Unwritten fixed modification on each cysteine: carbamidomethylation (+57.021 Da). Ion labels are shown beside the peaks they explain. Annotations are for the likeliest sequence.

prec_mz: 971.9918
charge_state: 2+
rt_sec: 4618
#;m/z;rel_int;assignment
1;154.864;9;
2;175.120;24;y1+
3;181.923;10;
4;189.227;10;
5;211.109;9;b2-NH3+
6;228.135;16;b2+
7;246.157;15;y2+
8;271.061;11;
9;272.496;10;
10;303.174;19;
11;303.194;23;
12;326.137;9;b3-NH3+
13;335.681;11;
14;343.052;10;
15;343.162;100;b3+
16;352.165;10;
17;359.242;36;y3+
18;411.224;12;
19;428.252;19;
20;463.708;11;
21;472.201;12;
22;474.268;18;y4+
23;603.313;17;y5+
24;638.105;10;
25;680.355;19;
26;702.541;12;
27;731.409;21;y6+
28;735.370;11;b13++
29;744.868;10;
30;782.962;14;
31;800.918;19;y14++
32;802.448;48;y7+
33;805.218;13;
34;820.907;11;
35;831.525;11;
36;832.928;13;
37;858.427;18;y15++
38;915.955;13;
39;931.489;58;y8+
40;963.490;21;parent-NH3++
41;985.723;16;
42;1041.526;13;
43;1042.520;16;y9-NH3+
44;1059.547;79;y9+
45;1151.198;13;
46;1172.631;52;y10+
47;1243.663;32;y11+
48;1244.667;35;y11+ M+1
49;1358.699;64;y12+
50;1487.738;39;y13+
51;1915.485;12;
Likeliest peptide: LNDLEDALQQ[+0.9840]AKEDLAR, near certain
Modifications: deamidation on Q10
Elemental formula: C81H135N23O32
Calculated mass: 1941.9643 Da
Mass error: +2.4 ppm
Protein match: Keratin, type II cytoskeletal 1 (KRT1, P04264)
Location: 444-460
Taxon: Homo sapiens
Stretches of unproven order: L1-N2

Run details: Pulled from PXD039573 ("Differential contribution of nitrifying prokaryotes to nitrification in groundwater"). Organism of origin: Escherichia coli. Recorded for this sample: material: groundwater filter biomass (0.2 µm); setting: karstic carbonate rock aquifer groundwater; extract: phenol-chloroform protein extract, in-gel tryptic digest. Digestion was done with trypsin. Run on Q Exactive HF, fragmented with HCD.